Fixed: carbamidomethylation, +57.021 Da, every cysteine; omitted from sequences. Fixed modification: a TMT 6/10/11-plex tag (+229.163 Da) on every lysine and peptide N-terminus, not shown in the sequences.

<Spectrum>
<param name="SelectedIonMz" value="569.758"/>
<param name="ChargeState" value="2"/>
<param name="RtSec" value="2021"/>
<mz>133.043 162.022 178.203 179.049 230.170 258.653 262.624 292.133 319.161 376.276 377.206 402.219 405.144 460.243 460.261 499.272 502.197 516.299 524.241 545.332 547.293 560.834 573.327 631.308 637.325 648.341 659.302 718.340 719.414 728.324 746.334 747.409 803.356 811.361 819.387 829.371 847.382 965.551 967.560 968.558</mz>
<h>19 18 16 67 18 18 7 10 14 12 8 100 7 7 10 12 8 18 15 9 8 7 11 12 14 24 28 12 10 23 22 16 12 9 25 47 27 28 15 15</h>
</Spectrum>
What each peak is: 402.219 [b2+], 179.049 [y1+], 829.371 [b6-H2O+], 659.302 [b4+], 847.382 [b6+], 819.387 [a6+], 728.324 [b5-H2O+], 746.334 [b5+], 133.043 [imm. C(cam)], 230.170 [whole tag], 631.308 [a4+], 499.272 [b3+], 718.340 [a5+], 292.133 [y2+]
Top candidate: GDPCSTIC
Confidence: 99%
Modifications: only the fixed ones
Intensity explained: 56%
Protein's organism: Mus musculus
Order taken from the database: G1-D2

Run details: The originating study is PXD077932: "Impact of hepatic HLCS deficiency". Derived from Mus musculus. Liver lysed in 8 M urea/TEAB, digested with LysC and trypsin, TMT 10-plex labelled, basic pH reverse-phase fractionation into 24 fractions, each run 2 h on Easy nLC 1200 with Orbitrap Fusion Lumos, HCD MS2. Recorded for this sample: run type: fraction series; material: liver; genotype: Hlcs floxed; time: 24 h fasted; tmt mix: eGFP-injected control and iCre-injected Hlcs liver knockout; fraction: 5. The protein sample was treated with trypsin for digestion. Setup: Orbitrap Fusion Lumos, HCD.